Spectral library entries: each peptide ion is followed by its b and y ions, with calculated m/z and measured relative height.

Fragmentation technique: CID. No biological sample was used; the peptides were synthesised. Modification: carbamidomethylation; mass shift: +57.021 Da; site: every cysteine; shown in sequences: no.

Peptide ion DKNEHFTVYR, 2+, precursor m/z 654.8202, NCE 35
244.129 (28) = b2
338.182 (67) = y2
343.187 (1) = y5²⁺
358.172 (26) = b3
386.175 (3) = b6²⁺
411.716 (67) = y6²⁺
437.251 (52) = y3
476.238 (8) = y7²⁺
487.215 (41) = b4
533.259 (270) = y8²⁺
538.298 (201) = y4
567.764 (9) = b9²⁺
597.307 (999) = y9²⁺
624.274 (149) = b5
685.367 (292) = y5
771.342 (90) = b6
822.426 (369) = y6
872.390 (24) = b7
951.468 (209) = y7
971.458 (48) = b8
1065.511 (192) = y8
1134.521 (49) = b9

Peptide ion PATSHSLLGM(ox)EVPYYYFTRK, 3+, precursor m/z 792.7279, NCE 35
270.145 (27) = b3
276.169 (19) = y4²⁺
291.138 (4) = b6²⁺
303.214 (7) = y2
347.680 (4) = b7²⁺
357.177 (20) = b4
357.700 (20) = y5²⁺
404.222 (52) = b8²⁺
404.262 (52) = y3
494.236 (94) = b5
506.250 (165) = b10²⁺
520.764 (23) = y7²⁺
551.330 (129) = y4
569.290 (852) = y8²⁺
570.771 (543) = b11²⁺
581.268 (84) = b6
618.824 (92) = y9²⁺
620.306 (406) = b12²⁺
668.832 (66) = b13²⁺
683.346 (17) = y10²⁺
694.352 (102) = b7
714.393 (237) = y5
750.364 (162) = b14²⁺
785.374 (178) = y12²⁺
807.436 (161) = b8
864.457 (67) = b9
877.457 (164) = y6
898.458 (148) = y14²⁺
913.427 (124) = b16²⁺
941.974 (72) = y15²⁺
986.961 (25) = b17²⁺
1011.493 (154) = b10
1037.485 (62) = b18²⁺
1040.520 (88) = y7
1054.020 (105) = y17²⁺
1137.573 (999) = y8
1140.535 (301) = b11
1236.641 (26) = y9
1239.604 (253) = b12
1365.684 (37) = y10
1499.720 (5) = b14
1662.783 (5) = b15

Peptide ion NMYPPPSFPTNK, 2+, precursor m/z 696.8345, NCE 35
246.091 (45) = b2
261.156 (3) = y2
362.203 (1) = y3
409.154 (442) = b3
444.235 (8) = y8²⁺
459.256 (29) = y4
492.761 (145) = y9²⁺
506.207 (13) = b4
574.293 (168) = y10²⁺
606.325 (8) = y5
639.813 (19) = y11²⁺
787.344 (8) = b7
790.409 (5) = y7
887.462 (41) = y8
934.413 (28) = b8
984.515 (999) = y9
1031.465 (1) = b9
1132.513 (2) = b10
1147.578 (75) = y10
1246.556 (3) = b11

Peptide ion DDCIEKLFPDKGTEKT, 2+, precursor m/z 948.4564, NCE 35
377.203 (19) = y3
391.092 (141) = b3
438.227 (2) = y8²⁺
478.251 (13) = y4
504.176 (69) = b4
511.237 (5) = b8²⁺
535.272 (105) = y5
568.303 (6) = y10²⁺
617.276 (10) = b10²⁺
632.351 (30) = y11²⁺
633.218 (194) = b5
663.367 (648) = y6
681.324 (14) = b11²⁺
696.872 (27) = y12²⁺
709.835 (23) = b12²⁺
753.414 (37) = y13²⁺
760.359 (29) = b13²⁺
761.313 (74) = b6
778.394 (62) = y7
824.880 (179) = b14²⁺
833.429 (458) = y14²⁺
874.398 (499) = b7
875.447 (945) = y8
888.927 (999) = b15²⁺
890.943 (588) = y15²⁺
1021.466 (691) = b8
1022.515 (765) = y9
1118.519 (64) = b9
1135.599 (312) = y10
1233.546 (486) = b10
1263.694 (209) = y11
1361.641 (121) = b11
1392.737 (112) = y12
1418.662 (32) = b12
1505.821 (15) = y13
1519.710 (44) = b13
1648.752 (104) = b14
1665.852 (2) = y14
1776.847 (1) = b15

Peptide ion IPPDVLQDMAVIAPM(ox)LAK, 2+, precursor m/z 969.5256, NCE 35
308.197 (1) = b3
331.234 (8) = y3
423.224 (25) = b4
465.278 (3) = y9²⁺
478.269 (8) = y4
522.292 (88) = b5
575.322 (267) = y5
588.312 (4) = y11²⁺
635.376 (61) = b6
646.359 (319) = y6
652.341 (8) = y12²⁺
758.417 (9) = y14²⁺
759.443 (216) = y7
763.435 (69) = b7
815.931 (2) = y15²⁺
858.512 (142) = y8
864.457 (109) = y16²⁺
878.462 (80) = b8
912.984 (999) = y17²⁺
929.549 (137) = y9
1009.502 (68) = b9
1060.589 (121) = y10
1080.539 (119) = b10
1175.616 (130) = y11
1179.608 (250) = b11
1292.692 (276) = b12
1303.675 (148) = y12
1363.729 (219) = b13
1416.759 (123) = y13
1460.782 (4) = b14
1515.827 (48) = y14
1607.817 (7) = b15
1630.854 (7) = y15
1720.901 (11) = b16
1727.907 (195) = y16
1791.938 (9) = b17